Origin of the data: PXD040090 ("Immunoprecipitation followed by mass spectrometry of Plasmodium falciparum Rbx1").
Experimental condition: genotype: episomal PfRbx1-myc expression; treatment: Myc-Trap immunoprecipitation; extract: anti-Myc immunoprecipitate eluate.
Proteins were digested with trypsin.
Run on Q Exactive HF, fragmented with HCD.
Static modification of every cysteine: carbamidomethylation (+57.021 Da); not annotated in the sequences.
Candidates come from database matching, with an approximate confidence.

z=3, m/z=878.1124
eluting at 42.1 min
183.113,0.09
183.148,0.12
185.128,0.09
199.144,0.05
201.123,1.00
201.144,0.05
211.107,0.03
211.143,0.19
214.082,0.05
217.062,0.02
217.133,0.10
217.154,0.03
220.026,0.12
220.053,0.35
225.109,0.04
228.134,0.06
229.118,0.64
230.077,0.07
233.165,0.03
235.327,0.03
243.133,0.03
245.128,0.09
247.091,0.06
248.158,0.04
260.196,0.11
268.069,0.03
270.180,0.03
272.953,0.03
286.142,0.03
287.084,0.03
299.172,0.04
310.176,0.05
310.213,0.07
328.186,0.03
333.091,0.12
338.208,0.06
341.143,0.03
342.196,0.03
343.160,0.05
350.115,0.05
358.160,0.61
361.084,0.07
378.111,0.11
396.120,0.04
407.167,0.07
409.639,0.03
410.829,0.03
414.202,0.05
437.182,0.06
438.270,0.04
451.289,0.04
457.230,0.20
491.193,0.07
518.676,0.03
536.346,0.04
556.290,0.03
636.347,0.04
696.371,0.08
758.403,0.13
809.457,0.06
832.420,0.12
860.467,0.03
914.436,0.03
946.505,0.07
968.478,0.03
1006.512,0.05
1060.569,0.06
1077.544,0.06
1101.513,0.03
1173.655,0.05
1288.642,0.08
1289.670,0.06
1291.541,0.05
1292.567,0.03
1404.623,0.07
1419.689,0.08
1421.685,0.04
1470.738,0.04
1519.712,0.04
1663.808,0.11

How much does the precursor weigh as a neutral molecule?
2631.315 Da, which is the difference m/z − 1.00728 multiplied by 3.

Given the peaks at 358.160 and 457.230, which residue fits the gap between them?
The two peaks differ by 99.070; this matches valine (V), residue mass 99.068.

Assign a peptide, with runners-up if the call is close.
DIEVVAINDPFMDLNHLCYLLK
P(correct): 99%

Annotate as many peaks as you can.
internal AI = 185.128, internal VV = 199.144, a2 = 201.123, b2-18 = 211.107, internal PF-28 = 217.133, internal IN = 228.134, b2 = 229.118, internal ND = 230.077, internal IE = 243.133, internal PF = 245.128, y2 = 260.196, internal VVA = 270.180, internal AIN = 299.172, internal EVV-18 = 310.176, internal EVV = 328.186, internal IND = 343.160, b3 = 358.160, internal LCY = 437.182, b4 = 457.230, internal DPFM = 491.193, y4 = 536.346, b5 = 556.290, y5 = 696.371, y6 = 809.457, y13^2+ = 832.420, y7 = 946.505, y8 = 1060.569, y9 = 1173.655, y11 = 1419.689, y13 = 1663.808

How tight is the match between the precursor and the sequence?
Compared with the calculated m/z (878.1098), the error amounts to +2.9 ppm.

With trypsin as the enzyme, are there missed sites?
No, none.

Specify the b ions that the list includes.
b2, b3, b4 and b5.

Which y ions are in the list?
y2, y4, y5, y6, y7, y8, y9, y11 and y13.